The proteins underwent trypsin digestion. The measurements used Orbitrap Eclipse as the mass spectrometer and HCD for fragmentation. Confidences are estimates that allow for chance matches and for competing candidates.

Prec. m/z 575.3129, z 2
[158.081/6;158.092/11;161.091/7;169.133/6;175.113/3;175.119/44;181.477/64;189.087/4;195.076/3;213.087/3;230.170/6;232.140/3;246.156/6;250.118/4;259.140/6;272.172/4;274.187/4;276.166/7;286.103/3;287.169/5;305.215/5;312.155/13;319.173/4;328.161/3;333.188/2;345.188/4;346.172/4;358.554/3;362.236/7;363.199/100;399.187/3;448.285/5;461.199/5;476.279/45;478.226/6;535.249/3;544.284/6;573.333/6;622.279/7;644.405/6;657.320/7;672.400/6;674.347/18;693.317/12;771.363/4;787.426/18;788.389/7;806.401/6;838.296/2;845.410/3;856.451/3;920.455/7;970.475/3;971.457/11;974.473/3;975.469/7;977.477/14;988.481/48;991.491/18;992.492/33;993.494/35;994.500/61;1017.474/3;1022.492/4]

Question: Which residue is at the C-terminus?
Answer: The residue is arginine (R).

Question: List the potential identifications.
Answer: (+304.21)-GNPVN(+0.98)STR
Probability correct: 99%
Alternative assignments: none found

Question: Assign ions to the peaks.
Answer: {"175.119": "y1 +R", "276.166": "y2 +T", "363.199": "y3 +S", "478.226": "y4 +N(+0.98)", "674.347": "y6 +PV", "788.389": "y7 +N", "362.236": "b1 +(+304.21)-G", "476.279": "b2 +N", "573.333": "b3 +P", "672.400": "b4 +V", "787.426": "b5 +N(+0.98)", "158.092": "y1-NH3", "259.140": "y2-NH3", "345.188": "y3-H2O", "346.172": "y3-NH3", "461.199": "y4-NH3", "657.320": "y6-NH3", "771.363": "y7-NH3", "856.451": "b6-H2O", "448.285": "a2", "644.405": "a4", "161.091": "ST-CO internal", "189.087": "ST internal", "312.155": "PVN(+0.98) internal", "399.187": "PVN(+0.98)S internal", "305.215": "cleaved tag"}

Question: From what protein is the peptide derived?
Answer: G protein-regulated inducer of neurite outgrowth 1 (Gprin1, Q3UNH4, Mus musculus), residues 543 to 550.

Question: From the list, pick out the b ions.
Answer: b1, b2, b3, b4 and b5.

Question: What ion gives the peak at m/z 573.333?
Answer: You are looking at b3 at m/z 573.333, which corresponds to the first 3 residues (GNP), charge 1+.

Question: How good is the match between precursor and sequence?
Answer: +0.2 ppm, based on a calculated m/z of 575.3128.